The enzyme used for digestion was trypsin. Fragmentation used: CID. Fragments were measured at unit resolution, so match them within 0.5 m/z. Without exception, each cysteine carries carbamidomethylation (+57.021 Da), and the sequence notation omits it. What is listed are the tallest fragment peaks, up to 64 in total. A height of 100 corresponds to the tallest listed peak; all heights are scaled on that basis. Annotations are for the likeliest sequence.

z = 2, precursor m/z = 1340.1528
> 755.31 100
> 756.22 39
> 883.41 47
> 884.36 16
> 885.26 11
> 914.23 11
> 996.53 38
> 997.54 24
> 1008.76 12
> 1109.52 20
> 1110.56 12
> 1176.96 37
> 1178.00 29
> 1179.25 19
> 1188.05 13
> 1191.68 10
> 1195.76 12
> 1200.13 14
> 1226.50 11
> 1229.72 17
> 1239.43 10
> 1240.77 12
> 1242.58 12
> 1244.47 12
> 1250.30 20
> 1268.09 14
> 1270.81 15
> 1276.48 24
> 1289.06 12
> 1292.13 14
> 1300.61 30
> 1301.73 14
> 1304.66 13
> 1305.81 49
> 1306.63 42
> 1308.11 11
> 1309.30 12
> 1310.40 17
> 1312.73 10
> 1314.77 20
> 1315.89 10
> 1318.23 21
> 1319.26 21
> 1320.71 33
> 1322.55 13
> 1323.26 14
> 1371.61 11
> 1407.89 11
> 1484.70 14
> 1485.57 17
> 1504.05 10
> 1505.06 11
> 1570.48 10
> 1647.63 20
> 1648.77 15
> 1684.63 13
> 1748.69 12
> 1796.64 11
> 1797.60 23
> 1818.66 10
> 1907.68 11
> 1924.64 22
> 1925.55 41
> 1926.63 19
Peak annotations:
- 755.31: y6
- 883.41: y7
- 756.22: y6 iso1
- 996.53: y8
- 997.54: y8 iso1
- 1924.64: b16
- 1109.52: y9
- 1647.63: y13
- 1310.40: b11
- 884.36: y7 iso1
- 1648.77: y13 iso1
- 1484.70: y12
- 1748.69: y14
- 1110.56: y9 iso1
- 1907.68: b16-NH3
- 914.23: b8-NH3
- 1796.64: b15
- 1570.48: b13
Likeliest peptide: MSEQLNDLTYDMEILQPLLEQR
Reliability: 0.90
Also possible: none
Mods: none | Calculated monoisotopic mass: 2678.2932 Da | Share of listed intensity explained: 35% | Bonds covered: 8 of 21 | Observed mass: 2678.291 Da | Order taken from the database: M1-L8, M12-E13, P17-R22